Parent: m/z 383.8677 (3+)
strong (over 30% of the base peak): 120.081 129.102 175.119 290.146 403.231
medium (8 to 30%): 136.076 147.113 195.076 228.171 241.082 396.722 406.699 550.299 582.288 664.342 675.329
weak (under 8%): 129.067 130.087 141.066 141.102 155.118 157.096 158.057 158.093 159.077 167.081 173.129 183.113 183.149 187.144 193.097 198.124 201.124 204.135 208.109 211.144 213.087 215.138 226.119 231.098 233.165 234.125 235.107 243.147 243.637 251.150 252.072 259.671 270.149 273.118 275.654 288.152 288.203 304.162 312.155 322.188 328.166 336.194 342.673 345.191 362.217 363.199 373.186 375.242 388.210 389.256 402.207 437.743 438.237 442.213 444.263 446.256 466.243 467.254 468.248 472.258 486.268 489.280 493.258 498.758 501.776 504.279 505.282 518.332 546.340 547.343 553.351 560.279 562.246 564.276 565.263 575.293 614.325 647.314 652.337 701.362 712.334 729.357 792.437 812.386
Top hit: EEVKNFLDR
Confidence: 0.99
Could also be: none found
PTMs: none
Calculated mass: 1148.5826 Da
Share of listed intensity explained: 52%
Bonds covered: 7 of 8
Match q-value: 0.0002
Observed mass: 1148.581 Da
Residues whose order the peaks leave open: none
Fragment matches: immonium F 120.081; y2 290.146; y1 175.119; y3 403.231; y5 664.342; y4 550.299; b5-H2O 582.288; y6^2 396.722; VK internal 228.171; b2-H2O 241.082; y2-NH3 273.118; b6-H2O 729.357; VKNF internal 489.280; y1-NH3 158.093; b4-H2O 468.248; a2 231.098; y6-NH3^2 388.210; y5-NH3 647.314; y7^2 446.256; KN internal 243.147; y6 792.437; y8-H2O^2 501.776; y7-NH3^2 437.743; y4^2 275.654

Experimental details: Single run from the rat cardiomyoblast cell line H9c2, labelled GA. Recorded for this sample: strain: H9c2. Protein cleavage by trypsin. Fragmentation | HCD.